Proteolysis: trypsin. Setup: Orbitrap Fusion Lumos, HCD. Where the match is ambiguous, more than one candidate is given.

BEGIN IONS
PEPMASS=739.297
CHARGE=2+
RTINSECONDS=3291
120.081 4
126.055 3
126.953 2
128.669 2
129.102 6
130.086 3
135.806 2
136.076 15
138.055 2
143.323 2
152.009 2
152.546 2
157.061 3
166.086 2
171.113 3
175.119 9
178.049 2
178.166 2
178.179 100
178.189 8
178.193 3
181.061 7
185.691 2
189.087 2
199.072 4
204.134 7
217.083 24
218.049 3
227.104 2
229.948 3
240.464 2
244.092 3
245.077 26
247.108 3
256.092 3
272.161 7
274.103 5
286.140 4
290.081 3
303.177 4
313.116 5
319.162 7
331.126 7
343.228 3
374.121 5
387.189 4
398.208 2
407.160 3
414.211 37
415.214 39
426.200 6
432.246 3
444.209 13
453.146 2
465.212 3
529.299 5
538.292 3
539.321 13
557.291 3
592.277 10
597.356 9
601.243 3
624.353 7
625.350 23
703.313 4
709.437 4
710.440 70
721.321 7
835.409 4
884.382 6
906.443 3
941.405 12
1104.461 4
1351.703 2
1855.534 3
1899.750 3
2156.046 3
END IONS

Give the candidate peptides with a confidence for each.
DEEYGYEC[Carbamidomethyl]LDGK (99%)

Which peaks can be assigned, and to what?
129.102 (y1-H2O+), 130.086 (y1-NH3+), 136.076 (immonium Y), 204.134 (y2+), 217.083 (a2+), 245.077 (b2+), 286.140 (int LDG), 319.162 (y3+), 374.121 (b3+), 432.246 (y4+), 453.146 (int YEC[Carbamidomethyl]), 592.277 (y5+), 703.313 (y6-H2O+), 721.321 (y6+), 884.382 (y7+), 941.405 (y8+), 1104.461 (y9+)

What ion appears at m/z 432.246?
The m/z 432.246 peak is y4+, meaning the last 4 residues (LDGK), charge 1+.

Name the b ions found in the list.
b2 and b3.